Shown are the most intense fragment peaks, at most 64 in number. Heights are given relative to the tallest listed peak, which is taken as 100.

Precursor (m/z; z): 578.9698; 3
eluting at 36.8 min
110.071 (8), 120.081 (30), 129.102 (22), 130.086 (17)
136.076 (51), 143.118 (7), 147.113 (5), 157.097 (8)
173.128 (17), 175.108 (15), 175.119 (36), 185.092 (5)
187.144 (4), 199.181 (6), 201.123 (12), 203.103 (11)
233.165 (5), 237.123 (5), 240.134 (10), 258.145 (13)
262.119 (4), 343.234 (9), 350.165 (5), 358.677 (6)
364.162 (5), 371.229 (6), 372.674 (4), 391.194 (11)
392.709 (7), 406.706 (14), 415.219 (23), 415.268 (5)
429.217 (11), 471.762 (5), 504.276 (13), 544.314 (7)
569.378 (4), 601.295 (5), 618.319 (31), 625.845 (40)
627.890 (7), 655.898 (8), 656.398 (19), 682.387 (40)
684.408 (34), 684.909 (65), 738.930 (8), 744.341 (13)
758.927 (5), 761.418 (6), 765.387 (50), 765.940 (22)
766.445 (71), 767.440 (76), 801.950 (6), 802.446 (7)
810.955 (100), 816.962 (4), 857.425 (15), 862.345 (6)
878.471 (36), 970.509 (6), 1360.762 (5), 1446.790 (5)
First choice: SKHGGNYLLFNLSER 0.99
Mods: none; Chemical formula: C77H119N23O23; Calculated monoisotopic mass: 1733.8849 Da; Precursor error: +1.5 ppm; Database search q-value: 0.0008; From protein: Tensin-1 (TNS1, Q9HBL0); Position in protein: 174-188; Species: Homo sapiens; Measured neutral mass: 1733.888 Da; Residues whose order the peaks leave open: S1-Y7, S13-E14
Fragment annotation: 110.071 [imm. H], 120.081 [imm. F], 136.076 [imm. Y], 175.119 [y1], 364.162 [b7-NH3²⁺], 372.674 [b7²⁺], 391.194 [y3], 429.217 [b8²⁺], 504.276 [y4], 601.295 [y5-NH3], 618.319 [y5], 744.341 [b7], 765.387 [y6], 857.425 [b8], 878.471 [y7], 970.509 [b9]

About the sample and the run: The origin of the sample is Homo sapiens. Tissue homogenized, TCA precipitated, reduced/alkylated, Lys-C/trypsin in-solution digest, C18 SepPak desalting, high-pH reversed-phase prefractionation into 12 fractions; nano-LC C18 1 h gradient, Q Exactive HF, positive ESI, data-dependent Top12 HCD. The sample: material: right atrium biopsy; clinical group: mitral valve regurgitation; fraction: 5. Protease used: trypsin. Fragmentation was done with HCD.